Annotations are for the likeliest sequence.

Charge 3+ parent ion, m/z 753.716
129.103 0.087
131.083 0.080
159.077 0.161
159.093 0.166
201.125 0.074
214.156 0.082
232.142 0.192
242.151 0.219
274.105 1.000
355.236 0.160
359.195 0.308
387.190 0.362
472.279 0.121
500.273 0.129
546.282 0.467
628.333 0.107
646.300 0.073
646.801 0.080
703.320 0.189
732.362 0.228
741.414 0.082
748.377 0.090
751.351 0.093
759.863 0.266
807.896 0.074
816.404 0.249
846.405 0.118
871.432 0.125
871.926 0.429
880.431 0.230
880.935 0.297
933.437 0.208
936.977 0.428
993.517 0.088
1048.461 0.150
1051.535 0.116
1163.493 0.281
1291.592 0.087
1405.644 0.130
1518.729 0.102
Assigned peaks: {"b3": 274.105, "y4": 546.282, "y14-NH3++": 871.926, "y15++": 936.977, "b4": 387.190, "a4": 359.195, "y14++ isotope": 880.935, "y9": 1163.493, "y12++": 759.863, "y13++": 816.404, "y14++": 880.431, "y5": 732.362, "int IQ": 242.151, "y7": 933.437, "y2": 232.142, "y11++": 703.320, "immonium W": 159.093, "b2": 159.077, "int IIQ": 355.236, "y8": 1048.461, "y11": 1405.644, "b5": 500.273, "y14-H2O++": 871.432, "a5": 472.279, "y6": 846.405, "b6": 628.333, "y12": 1518.729, "y12-NH3++": 751.351, "y16++": 993.517, "y10": 1291.592, "int IQ-CO": 214.156, "b7": 741.414, "y10++ isotope": 646.801, "a2": 131.083, "y13-NH3++": 807.896, "y10++": 646.300}
Interpretation: TGDIIQIINKDDSNWWQGR 0.99
Modifications: none | Intensity explained: 95% | Protein match: 55 kDa erythrocyte membrane protein (MPP1, Q00013) | Protein positions: 188-206 | Protein's organism: Homo sapiens | Neutral mass: 2258.126 Da | Residues whose order the peaks leave open: T1-G2, W16-Q17, G18-R19

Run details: organism=Homo sapiens. Fragmentation | HCD.